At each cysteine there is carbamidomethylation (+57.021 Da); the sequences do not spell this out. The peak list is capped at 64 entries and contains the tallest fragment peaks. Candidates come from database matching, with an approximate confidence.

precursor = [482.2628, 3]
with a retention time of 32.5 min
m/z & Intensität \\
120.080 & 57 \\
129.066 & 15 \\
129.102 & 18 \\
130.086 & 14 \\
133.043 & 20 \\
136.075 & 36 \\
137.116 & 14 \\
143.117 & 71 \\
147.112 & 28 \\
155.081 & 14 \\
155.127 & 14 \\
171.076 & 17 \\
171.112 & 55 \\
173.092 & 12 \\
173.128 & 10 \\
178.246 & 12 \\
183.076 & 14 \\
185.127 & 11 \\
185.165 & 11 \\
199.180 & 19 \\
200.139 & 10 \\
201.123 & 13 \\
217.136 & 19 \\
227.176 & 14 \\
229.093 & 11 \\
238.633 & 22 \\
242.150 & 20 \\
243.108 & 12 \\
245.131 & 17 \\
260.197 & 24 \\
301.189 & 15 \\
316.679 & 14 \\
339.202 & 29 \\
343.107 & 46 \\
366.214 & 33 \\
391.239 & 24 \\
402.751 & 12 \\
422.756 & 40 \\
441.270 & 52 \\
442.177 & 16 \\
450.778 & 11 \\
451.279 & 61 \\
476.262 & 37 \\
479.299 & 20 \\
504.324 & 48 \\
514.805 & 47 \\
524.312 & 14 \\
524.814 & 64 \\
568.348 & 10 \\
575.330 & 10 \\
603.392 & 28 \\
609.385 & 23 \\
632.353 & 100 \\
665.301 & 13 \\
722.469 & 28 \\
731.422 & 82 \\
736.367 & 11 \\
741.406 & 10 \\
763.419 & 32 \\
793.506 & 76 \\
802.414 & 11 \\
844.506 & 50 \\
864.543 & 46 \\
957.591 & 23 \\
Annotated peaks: 185.127 (y1); 339.202 (y3); 476.262 (y4); 238.633 (y4^2); 575.330 (y5); 632.353 (y6); 316.679 (y6^2); 731.422 (y7); 366.214 (y7^2); 844.506 (y8); 422.756 (y8^2); 957.591 (y9); 479.299 (y9^2); 129.066 (b2); 243.108 (b3)
Possible peptides:
  AGNNMLLVGVHGPR(+10) (prob. 99%)
Mods: a heavy SILAC label on R14
Molecular formula: C55[13C]6H103N17[15N]4O17S
Mass error: +1.5 ppm
Bond coverage: 10 of 13
Source protein: Filamin-A (FLNA, P21333)
Observed mass: 1443.767 Da

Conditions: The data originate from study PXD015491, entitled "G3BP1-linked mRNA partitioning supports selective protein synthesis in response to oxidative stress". In terms of species, the sample is from Homo sapiens. The study asks how the stress granule nucleator G3BP1 partitions mRNAs and proteins under arsenite-induced oxidative stress in prostate cancer PC-3 cells. For proteomics, APEX proximity labelling compared heavy SILAC cells expressing APEX-G3BP1 with light SILAC cells expressing empty APEX vector, with or without arsenite. Biotinylated proteins were pulled down with streptavidin and the light and heavy samples were mixed per run. Experimental condition: strain: PC-3; material: cells; extract: streptavidin pull-down of APEX-biotinylated proteins; silac mix: light empty-vector APEX control and heavy APEX-G3BP1. enzyme=trypsin. Setup: Orbitrap Fusion Lumos, HCD.